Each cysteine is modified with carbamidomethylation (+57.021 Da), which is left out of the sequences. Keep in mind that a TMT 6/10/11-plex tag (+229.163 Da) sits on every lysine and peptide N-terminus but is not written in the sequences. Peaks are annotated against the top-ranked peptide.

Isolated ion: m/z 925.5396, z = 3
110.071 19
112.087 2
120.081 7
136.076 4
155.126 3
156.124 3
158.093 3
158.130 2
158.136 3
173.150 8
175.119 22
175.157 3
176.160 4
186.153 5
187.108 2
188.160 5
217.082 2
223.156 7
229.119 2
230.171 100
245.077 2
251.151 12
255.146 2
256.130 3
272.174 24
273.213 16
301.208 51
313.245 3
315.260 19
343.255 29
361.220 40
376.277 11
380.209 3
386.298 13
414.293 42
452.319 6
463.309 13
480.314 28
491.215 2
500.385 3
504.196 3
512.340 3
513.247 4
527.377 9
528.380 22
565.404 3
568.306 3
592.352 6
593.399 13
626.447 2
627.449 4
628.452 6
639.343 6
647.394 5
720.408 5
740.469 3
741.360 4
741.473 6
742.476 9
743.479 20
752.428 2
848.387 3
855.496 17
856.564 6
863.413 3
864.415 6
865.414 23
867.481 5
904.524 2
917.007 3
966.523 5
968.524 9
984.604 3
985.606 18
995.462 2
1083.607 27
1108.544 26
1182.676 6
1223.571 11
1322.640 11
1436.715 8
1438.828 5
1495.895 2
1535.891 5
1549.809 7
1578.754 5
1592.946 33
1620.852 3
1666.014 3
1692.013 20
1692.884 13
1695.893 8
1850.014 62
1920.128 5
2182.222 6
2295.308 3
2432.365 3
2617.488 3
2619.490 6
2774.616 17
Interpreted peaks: 376.277 y1 | 463.309 y2 | 592.352 y3 | 720.408 y4 | 867.481 y5 | 968.524 y6 | 1495.895 y9 | 1592.946 y10 | 1692.013 y11 | 1920.128 y13 | 2182.222 y15 | 2295.308 y16 | 2432.365 y17 | 343.255 b1 | 480.314 b2 | 593.399 b3 | 740.469 b4 | 855.496 b5 | 1083.607 b7 | 1182.676 b8 | 223.156 y2-H2O^2 | 315.260 a1 | 452.319 a2 | 565.404 a3 | 2774.616 parent | 491.215 int. FDID | 512.340 int. PGK | 513.247 int. HLFD | 110.071 imm(H) | 120.081 imm(F) | 230.171 intact tag
Top hit: IHLFDIDVPGKITFQESK (99%)
PTMs: only the fixed ones
Precursor error: -0.6 ppm
Bond coverage: 14 of 17
Protein's organism: Homo sapiens

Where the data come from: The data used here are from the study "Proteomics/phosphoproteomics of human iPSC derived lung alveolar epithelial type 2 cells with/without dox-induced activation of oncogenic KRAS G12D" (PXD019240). Species: Homo sapiens. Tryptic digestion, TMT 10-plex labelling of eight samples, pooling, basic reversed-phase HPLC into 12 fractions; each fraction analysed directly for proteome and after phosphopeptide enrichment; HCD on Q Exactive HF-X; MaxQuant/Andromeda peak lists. Protein digestion was performed with trypsin. The measurements were made on Q Exactive HF-X. Peaks come from MaxQuant's processed lists, in which most multiply charged fragments are given as 1+.